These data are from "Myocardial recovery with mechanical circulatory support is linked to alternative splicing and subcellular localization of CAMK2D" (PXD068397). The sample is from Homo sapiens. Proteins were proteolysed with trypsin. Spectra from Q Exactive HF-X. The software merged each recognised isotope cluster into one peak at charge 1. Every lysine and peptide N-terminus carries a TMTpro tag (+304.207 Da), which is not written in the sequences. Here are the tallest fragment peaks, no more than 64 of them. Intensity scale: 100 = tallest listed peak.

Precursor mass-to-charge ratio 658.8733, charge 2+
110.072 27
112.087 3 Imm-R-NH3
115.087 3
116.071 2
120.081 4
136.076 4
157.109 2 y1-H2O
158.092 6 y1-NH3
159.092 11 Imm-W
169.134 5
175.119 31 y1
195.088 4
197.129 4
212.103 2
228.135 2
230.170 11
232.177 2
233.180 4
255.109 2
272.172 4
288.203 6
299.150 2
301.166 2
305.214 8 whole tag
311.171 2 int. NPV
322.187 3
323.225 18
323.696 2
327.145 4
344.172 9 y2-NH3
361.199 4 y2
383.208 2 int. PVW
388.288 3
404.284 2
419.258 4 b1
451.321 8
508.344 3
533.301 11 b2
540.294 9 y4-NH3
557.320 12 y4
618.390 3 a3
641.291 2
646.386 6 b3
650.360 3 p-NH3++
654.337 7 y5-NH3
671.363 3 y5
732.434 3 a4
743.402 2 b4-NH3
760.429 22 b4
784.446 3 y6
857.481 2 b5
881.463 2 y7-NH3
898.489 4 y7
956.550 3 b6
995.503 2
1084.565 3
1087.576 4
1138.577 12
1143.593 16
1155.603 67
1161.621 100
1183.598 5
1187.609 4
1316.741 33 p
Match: NNLNPVWR (prob. 0.99)
Modified residues: only the fixed ones
Elemental formula: C53[13C]7H94N16[15N]2O15
Calculated monoisotopic mass: 1315.7322 Da
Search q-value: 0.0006
From protein: Copine-3 (CPNE3, O75131)
Protein's organism: Homo sapiens
Residues whose order the peaks leave open: none